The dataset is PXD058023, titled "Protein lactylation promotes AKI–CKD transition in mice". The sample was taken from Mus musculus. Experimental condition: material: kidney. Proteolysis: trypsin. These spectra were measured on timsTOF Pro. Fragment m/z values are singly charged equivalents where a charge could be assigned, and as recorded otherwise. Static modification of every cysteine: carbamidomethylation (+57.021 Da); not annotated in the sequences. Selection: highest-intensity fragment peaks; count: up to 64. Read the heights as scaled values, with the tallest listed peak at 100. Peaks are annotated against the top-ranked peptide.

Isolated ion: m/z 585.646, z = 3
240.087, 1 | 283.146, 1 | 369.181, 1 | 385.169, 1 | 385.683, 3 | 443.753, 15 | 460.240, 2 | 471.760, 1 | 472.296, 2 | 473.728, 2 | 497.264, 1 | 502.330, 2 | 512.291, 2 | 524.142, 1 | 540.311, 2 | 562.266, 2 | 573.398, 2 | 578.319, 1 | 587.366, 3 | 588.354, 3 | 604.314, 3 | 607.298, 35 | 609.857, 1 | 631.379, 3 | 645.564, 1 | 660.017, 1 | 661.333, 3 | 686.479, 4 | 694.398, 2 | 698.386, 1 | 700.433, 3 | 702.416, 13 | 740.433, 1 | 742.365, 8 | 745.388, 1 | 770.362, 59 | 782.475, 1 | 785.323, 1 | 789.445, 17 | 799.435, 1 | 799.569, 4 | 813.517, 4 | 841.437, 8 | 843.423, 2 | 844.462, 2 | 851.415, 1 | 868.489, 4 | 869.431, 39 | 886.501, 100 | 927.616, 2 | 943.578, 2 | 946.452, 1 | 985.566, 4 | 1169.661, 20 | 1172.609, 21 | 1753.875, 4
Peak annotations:
y3+ +LK[hydroxyisobutyryl]R	502.330
y4+ +E	631.379
y5+ +A	702.416
y6+ +S	789.445
y7+ +P	886.501
y7++	443.753
y8+ +V	985.566
b6+	607.298
b7+ +Y	770.362
b7++	385.683
b8+ +V	869.431
y7-H2O+	868.489
b8-H2O+	851.415
a7+	742.365
a8+	841.437
internal-PSAE	385.169
internal-PPFYV	604.314
Sequence: HAGPPFYVPSAELK[hydroxyisobutyryl]R
Match probability: 0.90
Elemental formula: C82H123N21O22
Theoretical neutral mass: 1753.9152 Da
Explained intensity: 74%
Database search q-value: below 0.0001
Organism: Mus musculus
Measured neutral mass: 1753.916 Da
Residues whose order the peaks leave open: H1-F6, L13-R15